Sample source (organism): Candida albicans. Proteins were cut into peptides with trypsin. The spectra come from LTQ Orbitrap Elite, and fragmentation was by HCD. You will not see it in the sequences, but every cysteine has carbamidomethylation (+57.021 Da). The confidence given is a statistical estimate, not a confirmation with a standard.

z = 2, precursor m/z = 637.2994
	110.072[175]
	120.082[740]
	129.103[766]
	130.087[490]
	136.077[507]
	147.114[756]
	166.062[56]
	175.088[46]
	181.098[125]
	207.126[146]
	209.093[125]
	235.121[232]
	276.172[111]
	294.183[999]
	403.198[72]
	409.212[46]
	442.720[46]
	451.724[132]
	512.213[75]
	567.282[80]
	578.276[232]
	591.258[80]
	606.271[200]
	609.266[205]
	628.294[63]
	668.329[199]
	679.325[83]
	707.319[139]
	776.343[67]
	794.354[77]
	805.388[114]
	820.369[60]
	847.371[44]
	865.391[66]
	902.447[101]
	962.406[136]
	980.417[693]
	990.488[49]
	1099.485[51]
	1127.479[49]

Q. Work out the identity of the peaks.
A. 147.11 = y1 +K | 294.18 = y2 +F | 409.21 = y3 +D | 567.28 = y5 +SA | 668.33 = y6 +T | 805.39 = y7 +H | 403.20 = y7++ | 902.45 = y8 +P | 451.72 = y8++ | 209.09 = b2 +[Gln->pyro-Glu]-QP | 606.27 = b5 +YPH | 707.32 = b6 +T | 794.35 = b7 +S | 865.39 = b8 +A | 980.42 = b9 +D | 1127.48 = b10 +F | 129.10 = y1-H2O | 130.09 = y1-NH3 | 276.17 = y2-H2O | 442.72 = y8-H2O++ | 776.34 = b7-H2O | 847.37 = b8-H2O | 962.41 = b9-H2O | 181.10 = a2 | 578.28 = a5 | 679.33 = a6 | 1099.49 = a10 | 628.29 = parent-H2O++ | 207.13 = internal PH-CO | 235.12 = internal PH | 609.27 = internal PHTSAD | 110.07 = imm(H) | 120.08 = imm(F) | 136.08 = imm(Y)

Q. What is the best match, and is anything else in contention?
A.
  [Gln->pyro-Glu]-QPYPHTSADFK - 0.99